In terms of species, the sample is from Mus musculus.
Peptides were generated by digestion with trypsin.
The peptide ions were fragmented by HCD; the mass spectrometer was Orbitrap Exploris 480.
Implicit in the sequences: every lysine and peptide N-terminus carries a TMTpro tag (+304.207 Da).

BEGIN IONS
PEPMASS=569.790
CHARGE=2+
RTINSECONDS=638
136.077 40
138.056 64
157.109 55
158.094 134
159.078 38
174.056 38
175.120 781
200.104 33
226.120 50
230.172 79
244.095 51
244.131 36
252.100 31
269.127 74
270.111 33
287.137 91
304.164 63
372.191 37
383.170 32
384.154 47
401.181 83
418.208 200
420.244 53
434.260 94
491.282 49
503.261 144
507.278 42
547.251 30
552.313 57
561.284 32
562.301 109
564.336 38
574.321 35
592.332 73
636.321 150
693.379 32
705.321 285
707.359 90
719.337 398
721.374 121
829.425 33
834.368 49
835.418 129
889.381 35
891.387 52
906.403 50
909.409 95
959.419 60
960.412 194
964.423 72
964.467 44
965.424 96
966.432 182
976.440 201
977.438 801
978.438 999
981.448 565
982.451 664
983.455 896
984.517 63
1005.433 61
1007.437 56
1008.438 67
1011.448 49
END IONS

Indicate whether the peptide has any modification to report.
No, none.

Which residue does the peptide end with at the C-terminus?
Arginine, i.e. R.

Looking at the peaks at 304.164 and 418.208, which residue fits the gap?
The gap is 114.044, which matches asparagine (N), residue mass 114.043.

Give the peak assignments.
175.120 (y1+), 304.164 (y2+), 418.208 (y3+), 547.251 (y4+), 705.321 (y6+), 434.260 (b1+), 491.282 (b2+), 592.332 (b3+), 721.374 (b4+), 835.418 (b5+), 964.467 (b6+), 157.109 (y1-H2O+), 158.094 (y1-NH3+), 287.137 (y2-NH3+), 401.181 (y3-NH3+), 574.321 (b3-H2O+), 564.336 (a3+), 693.379 (a4+)

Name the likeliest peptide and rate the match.
EGTENER
Est. probability: 0.99

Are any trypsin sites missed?
None present.